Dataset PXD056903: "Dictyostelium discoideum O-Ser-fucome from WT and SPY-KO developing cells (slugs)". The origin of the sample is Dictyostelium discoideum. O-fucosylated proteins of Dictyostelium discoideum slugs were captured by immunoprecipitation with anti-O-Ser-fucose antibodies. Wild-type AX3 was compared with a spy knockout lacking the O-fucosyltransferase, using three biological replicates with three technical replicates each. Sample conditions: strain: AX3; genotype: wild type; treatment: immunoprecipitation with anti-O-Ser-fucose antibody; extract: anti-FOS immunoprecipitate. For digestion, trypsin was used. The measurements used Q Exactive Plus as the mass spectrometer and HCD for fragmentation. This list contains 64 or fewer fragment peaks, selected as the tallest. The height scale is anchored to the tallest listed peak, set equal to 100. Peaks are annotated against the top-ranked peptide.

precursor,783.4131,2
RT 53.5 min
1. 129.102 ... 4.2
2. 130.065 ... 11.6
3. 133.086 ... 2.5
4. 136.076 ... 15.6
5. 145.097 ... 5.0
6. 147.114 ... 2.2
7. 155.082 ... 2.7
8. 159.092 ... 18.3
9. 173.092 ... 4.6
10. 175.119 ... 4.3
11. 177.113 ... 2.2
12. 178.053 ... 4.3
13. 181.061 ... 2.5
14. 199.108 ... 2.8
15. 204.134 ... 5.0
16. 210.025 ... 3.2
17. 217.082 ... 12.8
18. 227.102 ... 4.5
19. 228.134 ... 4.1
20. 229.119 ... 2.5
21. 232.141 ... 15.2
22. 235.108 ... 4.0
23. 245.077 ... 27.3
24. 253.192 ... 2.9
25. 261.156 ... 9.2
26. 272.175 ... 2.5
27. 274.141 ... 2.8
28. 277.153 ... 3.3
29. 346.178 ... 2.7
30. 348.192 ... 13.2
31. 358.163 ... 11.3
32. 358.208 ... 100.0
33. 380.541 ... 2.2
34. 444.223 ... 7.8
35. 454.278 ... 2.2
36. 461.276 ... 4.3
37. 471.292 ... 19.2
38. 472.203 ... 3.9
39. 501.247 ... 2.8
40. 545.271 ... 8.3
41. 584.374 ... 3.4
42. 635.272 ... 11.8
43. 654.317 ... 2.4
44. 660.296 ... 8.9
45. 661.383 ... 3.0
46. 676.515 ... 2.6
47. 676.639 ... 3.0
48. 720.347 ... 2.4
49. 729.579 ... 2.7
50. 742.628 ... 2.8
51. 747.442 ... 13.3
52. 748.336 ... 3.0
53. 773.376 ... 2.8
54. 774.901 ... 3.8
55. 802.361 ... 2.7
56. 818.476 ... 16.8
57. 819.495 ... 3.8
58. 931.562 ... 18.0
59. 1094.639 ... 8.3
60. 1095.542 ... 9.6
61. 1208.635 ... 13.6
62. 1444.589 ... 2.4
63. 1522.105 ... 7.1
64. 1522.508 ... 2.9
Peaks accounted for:
147.114: y1
204.134: y2
261.156: y3
358.208: y4
471.292: y5
584.374: y6
747.442: y7
818.476: y8
931.562: y9
1094.639: y10
661.383: y12++
245.077: b2
358.163: b3
472.203: b4
635.272: b5
1095.542: b9
1208.635: b10
129.102: y1-H2O
802.361: b7-NH3
217.082: a2
774.901: precursor-NH3++
155.082: int PG
228.134: int LN
235.108: int AY
277.153: int YL
348.192: int YLA
461.276: int LAYI
136.076: imm Y
Matches:
1. DELNYLAYIIPGGK [99%]
PTMs: none; Monoisotopic mass: 1564.8137 Da; Mass error: -1.3 ppm; Explained intensity: 68%; Backbone bonds with an ion: 12 of 13; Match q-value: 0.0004; Protein: Conditioned medium factor receptor 1 (cmfB, Q9U641); Position in protein: 305-318; Order taken from the database: D1-E2